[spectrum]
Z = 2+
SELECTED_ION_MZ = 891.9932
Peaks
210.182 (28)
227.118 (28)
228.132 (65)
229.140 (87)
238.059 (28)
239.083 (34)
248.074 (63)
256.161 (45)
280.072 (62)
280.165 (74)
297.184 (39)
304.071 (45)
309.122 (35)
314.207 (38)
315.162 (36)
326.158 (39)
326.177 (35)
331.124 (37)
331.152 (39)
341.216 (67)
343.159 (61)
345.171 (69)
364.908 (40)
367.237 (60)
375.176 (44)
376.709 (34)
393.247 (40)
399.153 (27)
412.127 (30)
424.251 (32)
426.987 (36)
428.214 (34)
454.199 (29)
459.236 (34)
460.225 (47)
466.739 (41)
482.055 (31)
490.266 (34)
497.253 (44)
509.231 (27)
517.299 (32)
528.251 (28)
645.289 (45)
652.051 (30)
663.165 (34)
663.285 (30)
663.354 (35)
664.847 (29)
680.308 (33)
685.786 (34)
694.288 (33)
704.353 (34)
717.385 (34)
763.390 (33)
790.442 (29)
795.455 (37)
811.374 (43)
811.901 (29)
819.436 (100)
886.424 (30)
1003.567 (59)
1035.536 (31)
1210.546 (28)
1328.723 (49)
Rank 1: LNLDPNLLAGVVSQAMK
Probability correct: 0.90
Modified residues: none
Calculated monoisotopic mass: 1781.9710 Da
Explained intensity: 17%
Bond coverage: 5 of 16
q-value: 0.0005
Measured neutral mass: 1781.972 Da
Order not shown by the fragments: L1-N2, D4-L7, L8-A9, G10-V11, V12-K17
Peak assignments:
* 228.132 = b2
* 341.216 = b3
* 459.236 = y4-H2O
* 460.225 = y4-NH3
* 663.354 = y6
* 763.390 = b7-NH3
* 819.436 = y8
* 1003.567 = y10

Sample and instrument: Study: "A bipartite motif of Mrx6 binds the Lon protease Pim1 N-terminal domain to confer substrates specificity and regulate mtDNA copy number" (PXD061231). The sample under study is from Saccharomyces cerevisiae. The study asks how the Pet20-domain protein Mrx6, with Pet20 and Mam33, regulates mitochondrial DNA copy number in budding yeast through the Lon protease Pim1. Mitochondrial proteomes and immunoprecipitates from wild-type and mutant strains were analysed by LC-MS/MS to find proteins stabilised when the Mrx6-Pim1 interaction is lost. Recorded for this sample: material: mitochondria. Proteolysis was carried out with trypsin. Instrument for these spectra: impact II. Multiply charged fragments may be listed at their singly charged m/z, since the data were charge-deconvoluted.